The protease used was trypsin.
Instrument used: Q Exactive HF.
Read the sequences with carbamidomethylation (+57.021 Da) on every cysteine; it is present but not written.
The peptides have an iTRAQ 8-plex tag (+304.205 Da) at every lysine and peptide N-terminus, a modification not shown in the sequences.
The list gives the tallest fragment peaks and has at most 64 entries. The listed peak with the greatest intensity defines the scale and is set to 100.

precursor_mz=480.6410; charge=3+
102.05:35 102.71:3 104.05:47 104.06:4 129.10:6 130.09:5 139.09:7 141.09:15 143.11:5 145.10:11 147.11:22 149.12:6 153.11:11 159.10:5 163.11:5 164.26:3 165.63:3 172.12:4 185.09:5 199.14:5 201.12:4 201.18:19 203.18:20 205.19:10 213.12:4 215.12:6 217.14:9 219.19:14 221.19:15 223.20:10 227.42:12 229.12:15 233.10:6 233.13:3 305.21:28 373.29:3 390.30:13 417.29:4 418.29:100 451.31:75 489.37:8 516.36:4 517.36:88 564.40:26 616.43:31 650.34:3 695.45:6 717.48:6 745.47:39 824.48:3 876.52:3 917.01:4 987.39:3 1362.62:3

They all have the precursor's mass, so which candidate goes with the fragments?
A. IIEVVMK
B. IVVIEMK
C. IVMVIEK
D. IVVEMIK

Candidate D. Matches (b and y ions) = 2 for A, 5 for B, 3 for C and 9 for D.

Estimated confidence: 99%
Assigned peaks: 102.05 -> immonium E, 104.05 -> immonium M, 199.14 -> int VV, 201.12 -> int VE-CO, 229.12 -> int VE, 305.21 -> tag ion, 390.30 -> a1, 418.29 -> b1, 451.31 -> y1, 489.37 -> a2, 517.36 -> b2, 564.40 -> y2, 616.43 -> b3, 695.45 -> y3, 717.48 -> a4, 745.47 -> b4, 824.48 -> y4, 876.52 -> b5